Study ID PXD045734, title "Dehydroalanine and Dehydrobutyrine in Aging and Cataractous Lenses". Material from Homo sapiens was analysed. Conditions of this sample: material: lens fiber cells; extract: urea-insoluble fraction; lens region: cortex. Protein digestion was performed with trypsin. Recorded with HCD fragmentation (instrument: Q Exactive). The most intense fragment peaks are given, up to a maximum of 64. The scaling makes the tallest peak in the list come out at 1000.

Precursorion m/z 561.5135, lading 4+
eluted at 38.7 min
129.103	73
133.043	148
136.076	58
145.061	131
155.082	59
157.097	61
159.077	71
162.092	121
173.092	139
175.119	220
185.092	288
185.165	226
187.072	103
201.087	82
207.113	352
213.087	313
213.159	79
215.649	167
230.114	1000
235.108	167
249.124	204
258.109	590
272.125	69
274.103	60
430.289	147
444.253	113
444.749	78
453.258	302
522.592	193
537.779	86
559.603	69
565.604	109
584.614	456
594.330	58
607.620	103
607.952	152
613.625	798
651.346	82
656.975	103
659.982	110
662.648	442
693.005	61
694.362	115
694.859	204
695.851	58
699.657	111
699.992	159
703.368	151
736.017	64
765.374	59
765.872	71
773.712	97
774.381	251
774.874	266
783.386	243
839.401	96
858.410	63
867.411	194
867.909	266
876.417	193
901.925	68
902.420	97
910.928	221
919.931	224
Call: (+57.02)-AEFSGEC(+57.02)SNLADRGFDRVR (35%); alternatively AE(+57.02)FSGEC(+57.02)SNLADRGFDRVR (35%)
Ion assignments for the first candidate:
129.103	73 "unassigned"
133.043	148 "Imm-C(cam)"
136.076	58 "unassigned"
145.061	131 "internal SG"
155.082	59 "unassigned"
157.097	61 "unassigned"
159.077	71 "internal GE-CO"
162.092	121 "unassigned"
173.092	139 "unassigned"
175.119	220 "y1"
185.092	288 "unassigned"
185.165	226 "unassigned"
187.072	103 "internal GE"
201.087	82 "unassigned"
207.113	352 "internal FS-CO"
213.087	313 "unassigned"
213.159	79 "unassigned"
215.649	167 "y3(2+)"
230.114	1000 "a2"
235.108	167 "internal FS"
249.124	204 "unassigned"
258.109	590 "b2"
272.125	69 "unassigned"
274.103	60 "internal SGE"
430.289	147 "y3"
444.253	113 "y7-H2O(2+)"
444.749	78 "y7-NH3(2+)"
453.258	302 "y7(2+)"
522.592	193 "y13(3+)"
537.779	86 "y9-NH3(2+)"
559.603	69 "unassigned"
565.604	109 "y14(3+)"
584.614	456 "y15(3+)"
594.330	58 "unassigned"
607.620	103 "unassigned"
607.952	152 "unassigned"
613.625	798 "y16(3+)"
651.346	82 "y11-NH3(2+)"
656.975	103 "unassigned"
659.982	110 "unassigned"
662.648	442 "y17(3+)"
693.005	61 "unassigned"
694.362	115 "y12-H2O(2+)"
694.859	204 "y12-NH3(2+)"
695.851	58 "unassigned"
699.657	111 "unassigned"
699.992	159 "unassigned"
703.368	151 "y12(2+)"
736.017	64 "unassigned"
765.374	59 "unassigned"
765.872	71 "unassigned"
773.712	97 "unassigned"
774.381	251 "y13-H2O(2+)"
774.874	266 "y13-NH3(2+)"
783.386	243 "y13(2+)"
839.401	96 "y14-NH3(2+)"
858.410	63 "unassigned"
867.411	194 "y15-H2O(2+)"
867.909	266 "y15-NH3(2+)"
876.417	193 "y15(2+)"
901.925	68 "unassigned"
902.420	97 "unassigned"
910.928	221 "y16-H2O(2+)"
919.931	224 "y16(2+)"